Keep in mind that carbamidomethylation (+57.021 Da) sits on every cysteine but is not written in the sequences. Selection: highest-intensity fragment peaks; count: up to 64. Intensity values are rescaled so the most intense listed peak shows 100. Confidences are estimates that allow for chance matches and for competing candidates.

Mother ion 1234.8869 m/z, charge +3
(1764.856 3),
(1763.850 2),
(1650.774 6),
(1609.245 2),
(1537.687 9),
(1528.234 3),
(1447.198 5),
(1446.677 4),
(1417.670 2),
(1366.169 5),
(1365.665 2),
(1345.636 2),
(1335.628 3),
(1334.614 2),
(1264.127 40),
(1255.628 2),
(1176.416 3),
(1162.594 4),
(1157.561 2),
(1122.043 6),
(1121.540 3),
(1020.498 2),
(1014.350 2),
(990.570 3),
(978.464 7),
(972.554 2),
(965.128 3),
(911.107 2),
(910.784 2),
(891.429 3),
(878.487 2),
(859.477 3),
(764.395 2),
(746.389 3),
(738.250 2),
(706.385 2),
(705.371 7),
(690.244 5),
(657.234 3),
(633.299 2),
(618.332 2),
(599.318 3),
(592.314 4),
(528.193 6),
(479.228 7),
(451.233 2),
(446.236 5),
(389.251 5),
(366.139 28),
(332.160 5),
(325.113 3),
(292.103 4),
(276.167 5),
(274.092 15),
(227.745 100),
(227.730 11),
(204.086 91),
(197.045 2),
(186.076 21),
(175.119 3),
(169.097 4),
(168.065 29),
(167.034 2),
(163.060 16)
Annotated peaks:
ion	m/z
y1 +R	175.119
y2 +T	276.167
y3 +I	389.251
y6 +GCV	705.371
y8 +GE	891.429
y9 +S	978.464
y13	1334.614
b7	764.395
b9 +IL	990.570
b6-H2O	599.318
b7-H2O	746.389
b8-H2O	859.477
b9-H2O	972.554
ox HexNAc-2H2O	168.065
ox HexNAc-H2O	186.076
ox HexNAc	204.086
ox HexHexNAc	366.139
ox Hex2HexNAc	528.193
Y2 3+	910.784
Y0 2+	1162.594
Y1 2+	1264.127
Y2 2+	1365.665
AP internal	169.097
PAY internal	332.160
PAYF internal	479.228
PAYFI internal	592.314
y13 iso1	1335.628
Y2 2+ iso1	1366.169
Call: ITAPAYFILGGNQSGEGCVITR plus an N-glycan near 1378 Da; its composition is open, good

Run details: Proteolysis: trypsin. Note that fragmentation was by HCD.